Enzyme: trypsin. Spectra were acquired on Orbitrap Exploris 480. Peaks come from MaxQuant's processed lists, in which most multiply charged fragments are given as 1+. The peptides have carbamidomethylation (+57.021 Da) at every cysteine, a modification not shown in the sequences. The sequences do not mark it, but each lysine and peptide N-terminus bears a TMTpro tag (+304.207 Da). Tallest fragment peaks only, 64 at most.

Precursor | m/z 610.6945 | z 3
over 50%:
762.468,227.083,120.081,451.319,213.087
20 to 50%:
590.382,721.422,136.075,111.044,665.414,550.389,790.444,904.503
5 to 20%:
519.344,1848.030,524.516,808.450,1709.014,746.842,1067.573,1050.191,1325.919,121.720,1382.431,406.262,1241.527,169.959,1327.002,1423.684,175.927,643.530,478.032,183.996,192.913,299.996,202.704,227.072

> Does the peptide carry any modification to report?
Negative.

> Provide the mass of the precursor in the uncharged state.
The calculation (m/z − 1.00728) × 3 returns 1829.062 Da.

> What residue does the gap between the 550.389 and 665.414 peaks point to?
A difference of 115.025 is observed; it matches aspartate (D), residue mass 115.027.

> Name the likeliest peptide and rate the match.
TIAMSFLPDVK
Chance of being right: 0.99

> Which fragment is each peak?
120.081: F immonium, 213.087: internal-PD, 406.262: b1, 451.319: y1, 519.344: b2, 550.389: y2, 590.382: b3, 665.414: y3, 721.422: b4, 762.468: y4, 790.444: b5-H2O, 808.450: b5